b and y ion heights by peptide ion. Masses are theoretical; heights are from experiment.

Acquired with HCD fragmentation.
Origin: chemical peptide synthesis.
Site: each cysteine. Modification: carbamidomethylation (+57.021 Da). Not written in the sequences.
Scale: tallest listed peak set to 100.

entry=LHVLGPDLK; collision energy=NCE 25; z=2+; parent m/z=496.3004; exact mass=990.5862
# Mass,Height,ion
147.113,10,y1
251.150,100,b2
260.197,31,y2
350.219,34,b3
439.758,50,y8++
463.303,8,b4
472.277,4,y4
520.324,4,b5
529.298,17,y5
642.382,34,y6
732.404,21,b7
741.451,78,y7
845.488,3,b8
878.509,1,y8

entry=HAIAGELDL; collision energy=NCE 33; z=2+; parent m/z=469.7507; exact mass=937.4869
# Mass,Height,ion
132.102,55,y1
209.103,47,b2
247.129,43,y2
322.187,33,b3
393.224,25,b4
450.246,19,b5
579.289,100,b6
692.373,16,b7
807.400,28,b8

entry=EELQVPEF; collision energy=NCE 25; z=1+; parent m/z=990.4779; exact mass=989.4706
# Mass,Height,ion
259.092,9,b2
295.129,2,y2
372.177,11,b3
392.182,79,y3
491.250,20,y4
500.235,65,b4
599.304,100,b5
619.309,2,y5
696.356,2,b6
732.393,1,y6
825.399,1,b7

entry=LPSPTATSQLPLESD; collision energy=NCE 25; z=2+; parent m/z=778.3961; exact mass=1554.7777
# Mass,Height,ion
134.045,12,y1
211.144,15,b2
221.077,32,y2
298.176,2,b3
350.119,12,y3
463.203,2,y4
496.277,2,b5
560.256,89,y5
567.314,4,b6
668.361,16,b7
673.340,9,y6
755.393,2,b8
883.452,23,b9
888.431,2,y8
996.536,100,b10
1093.589,2,b11
1206.673,15,b12
1335.715,15,b13

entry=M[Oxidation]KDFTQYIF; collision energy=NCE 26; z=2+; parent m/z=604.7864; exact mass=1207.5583
# Mass,Height,ion
166.086,17,y1
276.138,3,b2
279.170,20,y2
384.173,13,b6++
442.234,2,y3
465.705,46,b7++
522.247,10,b8++
538.233,2,b4
639.281,3,b5
767.339,44,b6
930.403,100,b7
1043.487,15,b8

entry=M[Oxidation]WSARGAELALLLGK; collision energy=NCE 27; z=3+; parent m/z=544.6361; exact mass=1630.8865
# Mass,Height,ion
147.113,5,y1
204.134,12,y2
317.218,9,y3
334.122,11,b2
364.257,2,y7++
388.679,3,b7++
421.154,2,b3
430.302,10,y4
453.200,13,b8++
509.742,8,b9++
543.386,14,y5
545.261,10,b10++
570.859,2,y11++
601.803,5,b11++
606.377,14,y12++
614.424,16,y6
649.893,100,y13++
658.345,1,b12++
727.508,7,y7
742.933,27,y14++
776.351,1,b7
856.550,3,y8
905.393,6,b8
1018.477,1,b9
1089.515,2,b10
1202.599,1,b11

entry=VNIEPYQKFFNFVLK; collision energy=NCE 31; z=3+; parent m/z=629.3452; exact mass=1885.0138
# Mass,Height,ion
147.113,21,y1
214.119,54,b2
260.197,22,y2
327.203,9,b3
359.265,5,y3
456.245,2,b4
506.334,6,y4
553.298,2,b5
620.377,10,y5
667.369,8,y10++
715.895,100,y11++
767.445,19,y6
780.417,14,y12++
836.958,15,y13++
893.980,16,y14++
914.513,28,y7
1042.608,16,y8
1170.667,12,y9
1430.783,13,y11

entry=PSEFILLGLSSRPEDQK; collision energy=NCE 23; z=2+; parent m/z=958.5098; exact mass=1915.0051
# Mass,Height,ion
147.113,9,y1
275.171,85,y2
314.135,7,b3
390.198,11,y3
461.203,21,b4
574.287,32,b5
616.294,31,y5
687.371,42,b6
800.455,26,b7
801.946,11,y14++
821.428,13,b15++
857.477,12,b8
859.427,16,y7
866.467,11,y15++
885.457,18,b16++
909.983,9,y16++
946.459,44,y8
1059.543,18,y9
1116.564,83,y10
1229.648,32,y11
1300.726,20,b12
1342.733,31,y12
1455.817,7,y13
1641.848,100,b15

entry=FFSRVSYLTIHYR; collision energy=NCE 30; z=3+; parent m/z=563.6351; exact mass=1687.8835
# Mass,Height,ion
175.119,16,y1
238.124,27,y3++
294.666,11,y4++
295.144,4,b2
338.182,21,y2
345.190,19,y5++
362.692,5,b6++
401.732,9,y6++
444.224,2,b7++
475.241,86,y3
483.264,2,y7++
500.766,3,b8++
538.277,5,b4
551.290,6,b9++
576.314,2,y9++
588.325,48,y4
637.346,4,b5
676.362,2,b11++
689.373,100,y5
697.881,64,y11++
724.378,20,b6
771.415,57,y12++
802.457,17,y6
887.441,59,b7
965.520,4,y7
1000.525,20,b8
1052.552,2,y8
1101.573,14,b9
1214.657,5,b10

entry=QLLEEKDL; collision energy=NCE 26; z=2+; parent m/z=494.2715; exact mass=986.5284
# Mass,Height,ion
132.102,53,y1
242.150,30,b2
247.129,30,y2
355.234,11,b3
373.700,34,y6++
375.224,35,y3
428.724,36,b7++
504.266,66,y4
633.309,91,y5
746.393,100,y6
856.441,10,b7
859.477,18,y7

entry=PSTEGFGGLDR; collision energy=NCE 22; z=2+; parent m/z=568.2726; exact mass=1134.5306
# Mass,Height,ion
175.119,24,y1
185.092,51,b2
286.140,15,b3
290.146,5,y2
403.230,2,y3
415.182,52,b4
425.706,2,y8++
460.251,12,y4
472.204,7,b5
476.230,13,y9++
517.273,55,y5
519.746,8,y10++
619.272,17,b6
664.341,26,y6
676.294,1,b7
721.363,100,y7
846.399,4,b9
850.405,41,y8
951.453,84,y9
961.426,21,b10
1038.485,63,y10

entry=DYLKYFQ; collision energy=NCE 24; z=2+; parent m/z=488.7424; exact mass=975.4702
# Mass,Height,ion
147.076,31,y1
279.098,50,b2
294.145,9,y2
349.697,2,y5++
392.182,8,b3
431.229,5,y6++
457.208,6,y3
520.277,2,b4
585.303,35,y4
683.340,7,b5
698.387,100,y5
830.408,14,b6